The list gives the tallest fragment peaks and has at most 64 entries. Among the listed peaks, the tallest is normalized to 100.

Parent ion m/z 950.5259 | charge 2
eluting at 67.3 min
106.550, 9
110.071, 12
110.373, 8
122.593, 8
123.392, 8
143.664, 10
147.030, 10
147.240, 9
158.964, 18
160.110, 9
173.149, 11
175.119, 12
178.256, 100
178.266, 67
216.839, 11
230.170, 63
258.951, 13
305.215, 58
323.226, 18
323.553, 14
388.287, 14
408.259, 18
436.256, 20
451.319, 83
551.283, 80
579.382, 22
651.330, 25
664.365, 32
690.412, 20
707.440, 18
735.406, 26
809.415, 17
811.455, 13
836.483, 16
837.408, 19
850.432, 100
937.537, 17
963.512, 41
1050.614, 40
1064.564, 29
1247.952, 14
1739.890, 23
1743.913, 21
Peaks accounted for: 850.432: b5+, 451.319: y1+, 551.283: b2+, 305.215: whole tag, 963.512: b6+, 1050.614: y6+, 664.365: b3+, 1064.564: b7+, 735.406: b4+, 579.382: y2+, 436.256: b1+, 690.412: y3-NH3+, 408.259: a1+, 707.440: y3+, 937.537: y5+, 836.483: y4+
Peptide call: [TMTpro]-MDLADLTEQQK[TMTpro], probability 99%
Elemental formula: C69[13C]14H140N16[15N]4O27S
Precursor mass error: +5.5 ppm
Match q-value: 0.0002
Source protein: Mitochondrial ribosome-associated GTPase 1 (Mtg1, Q8R2R6)
Protein's organism: Mus musculus

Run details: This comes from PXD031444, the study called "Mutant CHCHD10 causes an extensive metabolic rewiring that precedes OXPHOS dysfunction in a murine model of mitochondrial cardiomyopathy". Sample origin: Mus musculus. Sample details: material: heart. The protease here was trypsin. Instrument: Orbitrap Fusion Lumos (fragmentation by HCD).